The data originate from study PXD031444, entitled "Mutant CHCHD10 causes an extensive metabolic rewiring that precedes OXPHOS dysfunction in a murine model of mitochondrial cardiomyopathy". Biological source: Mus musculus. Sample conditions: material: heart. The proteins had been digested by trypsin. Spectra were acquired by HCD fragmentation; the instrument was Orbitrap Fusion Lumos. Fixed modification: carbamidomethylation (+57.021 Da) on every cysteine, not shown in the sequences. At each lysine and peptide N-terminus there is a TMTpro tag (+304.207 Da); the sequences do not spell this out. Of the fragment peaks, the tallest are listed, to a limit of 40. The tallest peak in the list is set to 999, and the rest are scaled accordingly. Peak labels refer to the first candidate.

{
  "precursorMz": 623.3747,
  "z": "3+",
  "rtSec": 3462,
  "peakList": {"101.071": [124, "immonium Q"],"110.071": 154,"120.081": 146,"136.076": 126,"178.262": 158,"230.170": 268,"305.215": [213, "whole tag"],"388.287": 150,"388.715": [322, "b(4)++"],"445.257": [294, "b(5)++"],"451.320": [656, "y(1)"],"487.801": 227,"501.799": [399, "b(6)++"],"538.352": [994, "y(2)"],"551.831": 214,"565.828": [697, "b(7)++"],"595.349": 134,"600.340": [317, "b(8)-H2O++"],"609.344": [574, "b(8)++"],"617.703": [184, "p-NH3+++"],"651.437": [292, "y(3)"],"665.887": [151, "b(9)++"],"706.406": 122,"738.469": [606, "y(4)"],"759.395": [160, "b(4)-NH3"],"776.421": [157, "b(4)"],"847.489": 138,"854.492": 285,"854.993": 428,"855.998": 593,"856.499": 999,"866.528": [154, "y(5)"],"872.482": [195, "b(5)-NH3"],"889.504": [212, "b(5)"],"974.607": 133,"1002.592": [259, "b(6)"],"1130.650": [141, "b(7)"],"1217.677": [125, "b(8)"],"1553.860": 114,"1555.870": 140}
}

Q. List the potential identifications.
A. RGEELLQSLSK (high)

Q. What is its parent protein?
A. Stalled ribosome sensor GCN1 (Gcn1, E9PVA8), residues 2624 to 2634.